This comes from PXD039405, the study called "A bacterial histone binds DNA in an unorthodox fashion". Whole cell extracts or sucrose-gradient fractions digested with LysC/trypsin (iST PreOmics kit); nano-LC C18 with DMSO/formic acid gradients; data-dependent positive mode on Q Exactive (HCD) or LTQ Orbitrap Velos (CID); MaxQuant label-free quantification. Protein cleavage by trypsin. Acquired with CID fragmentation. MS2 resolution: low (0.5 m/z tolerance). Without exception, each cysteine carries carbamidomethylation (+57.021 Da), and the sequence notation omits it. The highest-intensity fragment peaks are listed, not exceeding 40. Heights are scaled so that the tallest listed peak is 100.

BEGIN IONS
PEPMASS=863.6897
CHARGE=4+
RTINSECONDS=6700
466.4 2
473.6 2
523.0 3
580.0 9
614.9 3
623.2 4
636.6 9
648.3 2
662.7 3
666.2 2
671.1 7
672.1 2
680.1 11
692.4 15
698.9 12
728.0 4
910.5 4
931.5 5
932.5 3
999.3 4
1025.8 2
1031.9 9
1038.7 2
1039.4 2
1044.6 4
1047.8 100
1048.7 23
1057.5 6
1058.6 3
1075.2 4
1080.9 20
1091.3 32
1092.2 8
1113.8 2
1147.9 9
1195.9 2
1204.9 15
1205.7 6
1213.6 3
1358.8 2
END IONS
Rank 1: IVM[Oxidation]SDRNVLNLSPDTTIEITQYQNDAATGKK
Posterior probability: 90%
Other contenders: none
Formula: C146H243N41O53S
Mass error: -0.1 ppm
Intensity explained: 68%
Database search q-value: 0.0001
Source protein: FecR protein domain-containing protein (B9G79_06095, A0A1Z3N6U7)
Residues the ladder does not order: S4-V8, P13-K31
Peak assignments:
1047.8	y19++
1091.3	y20++
1080.9	y29+++
1204.9	y22++
698.9	y19+++
680.1	b12++
1031.9	y28+++
580.0	b10++
1147.9	y21++
636.6	b11++
931.5	b8
1044.6	b9
523.0	b9++
1358.8	b12
466.4	b8++
1113.8	y30+++